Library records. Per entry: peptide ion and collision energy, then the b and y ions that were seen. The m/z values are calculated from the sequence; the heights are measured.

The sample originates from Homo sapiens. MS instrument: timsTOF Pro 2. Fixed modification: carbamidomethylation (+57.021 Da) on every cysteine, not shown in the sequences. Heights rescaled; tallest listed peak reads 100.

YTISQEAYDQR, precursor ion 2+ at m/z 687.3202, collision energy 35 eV
-----
265.118 (18) <b2+>
303.178 (38) <y2+>
378.202 (11) <b3+>
418.204 (8) <y3+>
465.234 (24) <b4+>
581.268 (18) <y4+>
652.305 (43) <y5+>
722.336 (2) <b6+>
781.348 (43) <y6+>
909.406 (30) <y7+>
996.438 (100) <y8+>
1071.463 (9) <b9+>
1109.522 (23) <y9+>
1199.521 (7) <b10+>
1210.570 (5) <y10+>
-----

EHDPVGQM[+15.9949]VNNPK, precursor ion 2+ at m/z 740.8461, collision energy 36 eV
-----
244.166 (53) <y2+>
382.136 (100) <b3+>
472.251 (23) <y4+>
571.320 (77) <y5+>
578.257 (33) <b5+>
635.278 (39) <b6+>
903.435 (50) <y8+>
1009.441 (15) <b9+>
1099.556 (43) <y10+>
-----

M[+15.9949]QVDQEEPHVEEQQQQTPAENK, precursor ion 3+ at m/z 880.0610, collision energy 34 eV
-----
276.101 (59) <b2+>
375.170 (65) <b3+>
390.198 (34) <y3+>
458.230 (62) <y8++>
461.235 (75) <y4+>
490.197 (83) <b4+>
558.288 (6) <y5+>
659.336 (47) <y6+>
747.298 (48) <b6+>
787.394 (43) <y7+>
881.921 (61) <y15++>
915.453 (47) <y8+>
926.394 (53) <b15++>
946.443 (18) <y16++>
1010.964 (52) <y17++>
1074.993 (56) <y18++>
1132.507 (100) <y19++>
1182.041 (70) <y20++>
1189.514 (72) <b20++>
1300.613 (26) <y11+>
-----

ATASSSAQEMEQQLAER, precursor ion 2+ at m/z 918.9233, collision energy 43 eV
-----
331.161 (48) <b4+>
375.199 (64) <y3+>
418.193 (93) <b5+>
488.283 (74) <y4+>
576.262 (70) <b7+>
616.341 (75) <y5+>
704.321 (86) <b8+>
744.400 (85) <y6+>
833.364 (59) <b9+>
873.442 (50) <y7+>
964.404 (100) <b10+>
1004.483 (63) <y8+>
1093.447 (43) <b11+>
1133.526 (65) <y9+>
1261.584 (39) <y10+>
1332.621 (42) <y11+>
-----

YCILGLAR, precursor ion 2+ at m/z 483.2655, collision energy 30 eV
-----
324.101 (47) <b2+>
416.262 (25) <y4+>
437.185 (16) <b3+>
529.346 (100) <y5+>
642.430 (88) <y6+>
802.460 (10) <y7+>
-----

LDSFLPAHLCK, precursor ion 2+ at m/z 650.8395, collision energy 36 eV
-----
307.143 (75) <y2+>
420.228 (100) <y3+>
557.286 (54) <y4+>
725.376 (47) <y6+>
838.460 (12) <y7+>
985.529 (37) <y8+>
1072.561 (86) <y9+>
-----

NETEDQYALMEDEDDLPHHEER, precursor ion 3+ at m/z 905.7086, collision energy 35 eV
-----
244.093 (44) <b2+>
304.162 (26) <y2+>
345.140 (45) <b3+>
402.691 (63) <y6++>
474.183 (56) <b4+>
570.263 (65) <y4+>
589.210 (28) <b5+>
696.295 (65) <y11++>
717.269 (54) <b6+>
760.816 (73) <y12++>
804.375 (45) <y6+>
826.336 (43) <y13++>
880.332 (38) <b7+>
882.878 (44) <y14++>
917.459 (40) <y7+>
918.397 (58) <y15++>
951.369 (34) <b8+>
999.929 (56) <y16++>
1063.958 (29) <y17++>
1064.453 (19) <b9+>
1121.471 (100) <y18++>
1185.993 (29) <y19++>
1236.516 (34) <y20++>
-----

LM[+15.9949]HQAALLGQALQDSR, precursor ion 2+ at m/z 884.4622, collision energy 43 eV
-----
398.186 (91) <b3+>
505.237 (67) <y4+>
597.281 (13) <b5+>
668.318 (72) <b6+>
689.358 (38) <y6+>
781.403 (100) <b7+>
817.416 (72) <y7+>
874.438 (96) <y8+>
894.487 (64) <b8+>
987.522 (31) <y9+>
1100.606 (48) <y10+>
1171.643 (57) <y11+>
1242.680 (17) <y12+>
1370.739 (17) <y13+>
1506.773 (77) <b14+>
-----

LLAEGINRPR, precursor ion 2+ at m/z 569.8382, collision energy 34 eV
-----
272.172 (60) <y2+>
298.213 (87) <b3+>
428.273 (63) <y3+>
484.277 (100) <b5+>
542.316 (37) <y4+>
655.400 (32) <y5+>
712.421 (45) <y6+>
841.464 (59) <y7+>
867.505 (40) <b8+>
912.501 (68) <y8+>
964.557 (50) <b9+>
-----

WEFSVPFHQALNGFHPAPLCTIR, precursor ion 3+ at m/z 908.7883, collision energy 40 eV
-----
316.129 (50) <b2+>
463.198 (44) <b3+>
549.281 (33) <y4+>
550.230 (44) <b4+>
649.298 (45) <b5+>
759.418 (18) <y6+>
830.455 (20) <y7+>
899.428 (47) <b15++>
916.473 (40) <y16++>
927.508 (58) <y8+>
1038.533 (100) <y18++>
1064.567 (32) <y9+>
1168.557 (63) <b20++>
1211.635 (4) <y10+>
1495.784 (14) <y13+>
-----

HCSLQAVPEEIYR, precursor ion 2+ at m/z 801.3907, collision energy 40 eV
-----
298.097 (84) <b2+>
385.129 (30) <b3+>
451.266 (55) <y3+>
498.213 (69) <b4+>
580.309 (43) <y4+>
626.271 (99) <b5+>
697.309 (53) <b6+>
709.352 (42) <y5+>
796.377 (93) <b7+>
806.404 (100) <y6+>
905.473 (18) <y7+>
976.510 (45) <y8+>
1022.472 (46) <b9+>
1104.568 (27) <y9+>
1217.652 (54) <y10+>
1304.684 (12) <y11+>
1464.715 (44) <y12+>
-----